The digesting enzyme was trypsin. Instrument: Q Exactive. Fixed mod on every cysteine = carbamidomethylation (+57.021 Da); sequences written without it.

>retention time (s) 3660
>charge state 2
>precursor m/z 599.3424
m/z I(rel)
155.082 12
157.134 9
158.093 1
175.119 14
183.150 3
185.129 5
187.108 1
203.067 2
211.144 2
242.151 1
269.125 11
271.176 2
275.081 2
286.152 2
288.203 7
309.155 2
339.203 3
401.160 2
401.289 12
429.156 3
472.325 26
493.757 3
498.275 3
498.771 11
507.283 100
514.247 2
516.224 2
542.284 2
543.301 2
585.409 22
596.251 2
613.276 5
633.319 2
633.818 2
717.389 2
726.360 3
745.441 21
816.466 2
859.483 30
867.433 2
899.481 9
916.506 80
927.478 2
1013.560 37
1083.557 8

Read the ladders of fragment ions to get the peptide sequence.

Converting the precursor at m/z 599.3424 (2+) to neutral mass gives 1196.670 Da.

Reading the y ions from the C-terminus, with water plus a proton (19.018) as the start:
y1 175.119: +156.101 = R
y2 288.203: +113.084 = L/I
y3 401.289: +113.086 = L/I
y4 472.325: +71.036 = A
y5 585.409: +113.084 = L/I
y6 745.441: +160.032 = C(+57.02)
y7 859.483: +114.042 = N
y8 916.506: +57.023 = G
y9 1013.560: +97.054 = P
MH+ - last y ion: 184.12 = possibly A + L/I

Take a proton (1.007) as the start and read the b series from the N-terminus:
b2 185.129: +184.122 = possibly A + L/I
b4 339.203: +154.074 = possibly G + P
b6 613.276: +274.073 = possibly C(+57.02) + N
b7 726.360: +113.084 = L/I

Putting the steps together: [184.122 Da]PGNCLALLR. This is not a full sequence. Leu and Ile weigh the same, so both are written L.

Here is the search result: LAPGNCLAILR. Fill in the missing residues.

The gap of 184.122 is LA, calculated 184.121.
Total: 1196.670 Da calculated, 1196.670 Da from the precursor.

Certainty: 99%
Peak assignments: PG internal (155.08), a2 (157.13), y1-NH3 (158.09), y1 (175.12), b2 (185.13), PGN internal (269.13), y2-NH3 (271.18), NC internal (275.08), y2 (288.20), b4 (339.20), y3 (401.29), PGNC internal (429.16), y4 (472.33), y9-NH3++ (498.77), y9++ (507.28), y5 (585.41), b6-NH3 (596.25), b6 (613.28), b7 (726.36), y6 (745.44), y7 (859.48), y8-NH3 (899.48), y8 (916.51), y9 (1013.56)